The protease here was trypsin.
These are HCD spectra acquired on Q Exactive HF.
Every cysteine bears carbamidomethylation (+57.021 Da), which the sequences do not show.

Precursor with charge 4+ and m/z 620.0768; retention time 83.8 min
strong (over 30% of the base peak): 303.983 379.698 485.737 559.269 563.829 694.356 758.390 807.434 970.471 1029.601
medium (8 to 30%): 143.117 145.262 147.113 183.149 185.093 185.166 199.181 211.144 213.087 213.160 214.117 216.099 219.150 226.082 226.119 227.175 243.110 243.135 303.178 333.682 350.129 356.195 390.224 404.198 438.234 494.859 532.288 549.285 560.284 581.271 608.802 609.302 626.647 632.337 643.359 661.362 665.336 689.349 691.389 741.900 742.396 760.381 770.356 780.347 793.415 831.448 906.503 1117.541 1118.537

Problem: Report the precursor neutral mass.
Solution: The expression (m/z − 1.00728) × 4 evaluates to 2476.278 Da.

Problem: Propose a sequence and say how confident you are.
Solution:
1. IDTHNIIVNQLVFPDPEKPCK (confidence 99%)

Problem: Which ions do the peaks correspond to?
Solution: y1 +K = 147.113; y3 +PC = 404.198; y4 +K = 532.288; y6 +PE = 758.390; y6++ = 379.698; y8 +PD = 970.471; y8++ = 485.737; y9 +F = 1117.541; y9++ = 559.269; y10++ +V = 608.802; y11++ +L = 665.336; b5 = 581.271; b6 +I = 694.356; b7 +I = 807.434; b8 +V = 906.503; int. PD-CO = 185.093; int. IV-CO = 185.166; int. II-CO = 199.181; int. PD = 213.087; int. IV = 213.160; int. VN = 214.117; int. II = 227.175; int. NQ = 243.110; int. NQL = 356.195; y10++ iso1 = 609.302; y9 iso1 = 1118.537

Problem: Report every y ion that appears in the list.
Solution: y1, y3, y4, y6, y8, y9, y10 and y11.

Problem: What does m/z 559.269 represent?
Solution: m/z 559.269 is y9++: the last 9 residues (FPDPEKPCK), charge 2+.